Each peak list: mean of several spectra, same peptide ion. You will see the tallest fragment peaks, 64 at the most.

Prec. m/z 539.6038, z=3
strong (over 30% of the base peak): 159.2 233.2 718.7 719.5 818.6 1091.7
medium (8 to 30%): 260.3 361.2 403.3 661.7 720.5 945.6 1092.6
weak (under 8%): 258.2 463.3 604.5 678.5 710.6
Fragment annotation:
y2 +LK 260.3
y6 719.5
y7 +V 818.6
y9 +SW 1091.7
y11-H2O²⁺ 661.7
y12-H2O²⁺ 718.7
b3-H2O 361.2
imm W 159.2
y6 M+1 720.5
y9 M+1 1092.6
Possible peptides:
1. YNTFSWVHNAHLK - strong
Modified residues: none; Matched intensity: 77%; Backbone bonds with an ion: 4 of 12

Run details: Sample organism: Zea mays. The technique used to fragment the peptides was HCD. Expect fragment mass errors of up to 0.5 m/z.